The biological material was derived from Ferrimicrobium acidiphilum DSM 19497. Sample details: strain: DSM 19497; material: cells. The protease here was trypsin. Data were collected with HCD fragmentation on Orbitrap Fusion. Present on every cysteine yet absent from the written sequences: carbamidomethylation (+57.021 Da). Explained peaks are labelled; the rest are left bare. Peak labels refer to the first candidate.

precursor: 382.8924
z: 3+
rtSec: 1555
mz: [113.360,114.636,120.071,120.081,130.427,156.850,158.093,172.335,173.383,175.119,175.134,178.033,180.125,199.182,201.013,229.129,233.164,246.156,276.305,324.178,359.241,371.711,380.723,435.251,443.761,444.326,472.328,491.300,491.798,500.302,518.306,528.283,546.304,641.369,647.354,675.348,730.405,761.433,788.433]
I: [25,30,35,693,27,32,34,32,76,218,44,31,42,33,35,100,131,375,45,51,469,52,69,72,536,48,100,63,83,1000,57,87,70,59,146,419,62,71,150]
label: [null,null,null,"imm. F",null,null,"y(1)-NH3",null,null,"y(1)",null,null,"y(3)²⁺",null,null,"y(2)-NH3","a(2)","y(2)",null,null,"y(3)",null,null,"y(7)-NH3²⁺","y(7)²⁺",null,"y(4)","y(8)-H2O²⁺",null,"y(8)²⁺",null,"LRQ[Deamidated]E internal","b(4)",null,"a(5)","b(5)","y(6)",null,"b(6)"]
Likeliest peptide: FLRQ[Deamidated]ELIAR
Est. probability: 0.99
Alternative assignments: nothing close
Formula: C52H87N15O14
Error: -0.3 ppm
Backbone bonds with an ion: 8 of 8
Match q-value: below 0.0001
Taxon: Ferrimicrobium acidiphilum
Neutral mass: 1145.655 Da
Residues the ladder does not order: none